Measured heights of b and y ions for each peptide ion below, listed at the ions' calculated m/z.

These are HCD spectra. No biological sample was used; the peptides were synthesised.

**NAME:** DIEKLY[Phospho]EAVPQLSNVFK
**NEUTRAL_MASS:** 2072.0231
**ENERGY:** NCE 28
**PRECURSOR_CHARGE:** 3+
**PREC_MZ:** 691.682
m/z (Th)    norm. int.  ion
===================================
147.113     30          y1
229.118     30          b2
294.181     50          y2
466.764     999         y8++
486.210     40          b7++
507.293     20          y4
516.298     30          y9++
521.728     50          b8++
594.325     90          y5
599.340     40          b5
707.409     190         y6
835.467     100         y7
842.370     50          b6
858.442     20          y14++
932.520     659         y8
971.412     170         b7
1042.449    330         b8
1141.518    230         b9
END

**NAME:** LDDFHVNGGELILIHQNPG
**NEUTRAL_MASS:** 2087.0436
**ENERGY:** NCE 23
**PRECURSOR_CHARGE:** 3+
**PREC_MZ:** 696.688
m/z (Th)    norm. int.  ion
===================================
173.092     929         y2
389.714     30          y7++
415.194     40          y4
542.738     160         b10++
552.253     110         y5
599.280     210         b11++
628.273     50          b5
655.822     180         b12++
665.337     220         y6
712.364     60          b13++
727.341     60          b6
778.421     320         y7
837.436     70          b15++
891.505     160         y8
901.465     140         b16++
958.487     999         b17++
1084.469    300         b10
1197.553    330         b11
1310.638    70          b12
END

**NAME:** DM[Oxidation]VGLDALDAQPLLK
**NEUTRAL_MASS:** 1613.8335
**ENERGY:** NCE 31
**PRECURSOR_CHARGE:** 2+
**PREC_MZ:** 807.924
m/z (Th)    norm. int.  ion
===================================
147.113     50          y1
260.197     120         y2
263.070     999         b2
362.138     170         b3
373.281     30          y3
419.159     250         b4
470.334     839         y4
532.244     60          b5
598.392     50          y5
647.271     30          b6
669.429     160         y6
718.308     30          b7
784.456     190         y7
831.392     10          b8
897.540     150         y8
968.578     170         y9
1083.604    290         y10
1196.688    80          y11
1253.710    260         y12
1352.778    90          y13
END

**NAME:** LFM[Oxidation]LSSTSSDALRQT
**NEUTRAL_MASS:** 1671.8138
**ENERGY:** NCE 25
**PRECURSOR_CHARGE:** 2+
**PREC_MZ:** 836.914
m/z (Th)    norm. int.  ion
===================================
248.124     80          y2
261.160     230         b2
404.225     320         y3
408.195     999         b3
517.309     130         y4
521.279     250         b4
588.346     190         y5
608.311     270         b5
633.320     20          y12++
695.343     90          b6
703.373     120         y6
706.838     430         y13++
713.356     50          b13++
777.385     160         b14++
780.372     170         y14++
790.405     330         y7
796.391     90          b7
877.437     460         y8
883.423     30          b8
970.455     10          b9
978.485     450         y9
1065.517    839         y10
1085.482    30          b10
1152.549    979         y11
1156.519    30          b11
1265.633    569         y12
1269.603    40          b12
1412.669    130         y13
1425.704    80          b13
END